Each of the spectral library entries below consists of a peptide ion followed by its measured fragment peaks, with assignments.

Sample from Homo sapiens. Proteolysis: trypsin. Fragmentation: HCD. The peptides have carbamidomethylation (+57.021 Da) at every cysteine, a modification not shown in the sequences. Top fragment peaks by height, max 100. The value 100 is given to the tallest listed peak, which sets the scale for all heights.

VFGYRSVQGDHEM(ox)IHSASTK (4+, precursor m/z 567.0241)
101.07 2 imm Q
110.07 27 imm H
120.08 96 imm F
129.10 21 y1-H2O
130.09 12 y1-NH3
136.08 3 imm Y
147.11 18 y1
193.10 2
219.15 76 a2
230.15 4 y2-H2O
247.14 14 b2
248.16 12 y2
282.15 2
335.19 11 y3
391.22 2
406.23 6 y4
486.74 6
493.26 14 y5
500.73 8
510.24 2 y9^2
526.26 3
526.51 2
528.32 2
542.26 8 y19^4
542.51 6 y19^4 M+1
546.78 7 y10-CH4SO^2
551.26 4
551.76 3
556.25 2
560.27 6
562.79 3
563.30 5
565.26 10
574.27 5
578.77 11 y10^2
582.27 3
585.25 2
587.60 2
591.60 3 b15^3
592.83 4
606.77 3
607.27 3
611.29 3
612.30 3 y6-H2O
613.28 3
624.80 3
625.29 3
630.32 11 y6
633.30 2
634.29 2
634.62 3
636.30 3
638.30 2
638.78 14
640.29 3
646.31 9
649.39 2
649.87 2
652.32 43
654.64 3 y17^3
661.64 3
661.97 5
664.80 5 y12^2
667.65 16
673.65 100 y18^3
680.31 5
688.32 3 b12^2
689.32 3
691.35 4
695.33 9
701.34 38
710.36 4 b6
710.66 2
712.31 7
716.67 12
720.31 3 y13-NH3^2
722.67 89 y19^3
731.84 2
743.41 5 y7
749.84 2
761.84 3 b13^2
763.84 3
768.85 2
807.36 2
809.44 2 b7
823.38 2
826.45 6 y8-CH4SO
837.38 2
838.41 3
863.40 13
872.40 2
886.40 2
890.44 5 y8
907.41 2
918.91 2
950.93 2
955.48 4 y9-CH4SO
1001.46 3 y9-H2O
1010.47 11
1019.48 5 y9
Chance of being right: 0.99

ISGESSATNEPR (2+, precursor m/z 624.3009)
130.05 1
145.06 6 internal SG
155.12 1
159.08 5 internal SA
173.13 33 a2
173.14 1
175.12 5 y1
183.11 2 b2-H2O
187.07 12 internal GE
199.06 5
201.13 31 b2
217.08 4 internal ES
225.05 4
228.10 1 internal SSA-H2O
238.08 1
239.10 5
240.14 19 b3-H2O
246.11 2 internal SSA
255.15 4 y2-NH3
256.00 2
256.10 5 internal SGE-H2O
258.15 6 b3
272.17 46 y2
274.02 1
274.11 25 internal SGE
284.01 11
295.11 1
297.03 1
299.07 1
306.15 1
315.04 5
319.06 1
325.12 1
328.64 1
343.13 7
359.20 13 a4
361.14 8 internal SGES
387.19 10 b4
391.99 1
401.22 8 y3
412.15 1
413.20 1
422.20 3 y8-H2O^2
428.22 1
429.20 2
430.16 2
431.21 2 y8^2
446.23 1
456.21 2 b5-H2O
465.96 2
471.99 4
479.97 2
483.19 1
497.00 4
501.20 5
506.23 1
507.97 8
515.26 18 y4
515.74 5
516.26 1
519.21 1
539.01 2
550.25 2
558.75 9 y11-H2O^2
567.76 6 y11^2
606.29 2
614.28 1 b7-H2O
615.30 5 precursor-H2O^2
616.31 42 y5
687.35 36 y6
757.36 2
764.21 1
774.38 57 y7
825.39 5
843.40 7 y8-H2O
844.39 6 y8-NH3
861.41 100 y8
976.43 2 b10
990.46 12 y9
1029.47 6 y10-H2O
1047.48 87 y10
1116.50 10 y11-H2O
1134.51 69 y11
1144.49 5
1145.47 1
Chance of being right: 0.99